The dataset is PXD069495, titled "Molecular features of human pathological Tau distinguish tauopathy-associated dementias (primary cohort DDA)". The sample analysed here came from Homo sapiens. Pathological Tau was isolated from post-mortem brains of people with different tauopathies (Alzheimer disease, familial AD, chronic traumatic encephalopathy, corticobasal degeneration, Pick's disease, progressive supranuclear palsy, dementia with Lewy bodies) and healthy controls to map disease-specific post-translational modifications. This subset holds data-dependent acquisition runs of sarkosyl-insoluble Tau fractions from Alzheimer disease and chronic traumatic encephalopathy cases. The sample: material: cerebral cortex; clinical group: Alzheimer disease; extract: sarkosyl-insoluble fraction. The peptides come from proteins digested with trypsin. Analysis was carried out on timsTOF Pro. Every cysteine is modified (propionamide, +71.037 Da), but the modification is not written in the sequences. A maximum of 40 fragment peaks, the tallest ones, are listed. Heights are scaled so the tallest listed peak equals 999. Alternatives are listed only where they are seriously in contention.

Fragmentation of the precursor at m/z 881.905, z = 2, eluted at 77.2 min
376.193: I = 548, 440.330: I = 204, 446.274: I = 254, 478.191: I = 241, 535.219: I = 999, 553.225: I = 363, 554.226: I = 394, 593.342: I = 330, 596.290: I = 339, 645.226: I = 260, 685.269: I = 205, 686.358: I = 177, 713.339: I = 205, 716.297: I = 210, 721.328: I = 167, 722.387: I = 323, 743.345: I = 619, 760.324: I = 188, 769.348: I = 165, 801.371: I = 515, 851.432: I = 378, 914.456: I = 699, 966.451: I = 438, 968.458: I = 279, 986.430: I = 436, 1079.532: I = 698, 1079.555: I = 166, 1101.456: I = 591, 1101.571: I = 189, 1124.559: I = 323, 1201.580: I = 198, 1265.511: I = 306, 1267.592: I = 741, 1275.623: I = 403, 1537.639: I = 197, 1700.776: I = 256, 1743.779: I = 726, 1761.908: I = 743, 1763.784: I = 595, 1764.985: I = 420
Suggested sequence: (pyro)-QPEGTGMIDEEFTVAR
Chance of being right: 0.99
Next best: none close
Modified residues: cyclisation to pyroglutamate on the N-terminus
Theoretical neutral mass: 1761.7880 Da
Explained intensity: 33%
Backbone bonds with an ion: 9 of 15
From protein: Kinesin-1 heavy chain (KIF5B, P33176)
Precursor neutral mass: 1761.795 Da
Order not fixed by the main ion series: Q1-E3, G4-T5, T13-R16
Fragment ions: 446.274: y4, 593.342: y5 +F, 722.387: y6 +E, 851.432: y7 +E, 966.451: y8 +D, 1079.532: y9 +I, 1267.592: y11 +GM, 713.339: y13++ +GT, 553.225: b6, 769.348: y14-NH3++, 478.191: b5-H2O, 535.219: b6-H2O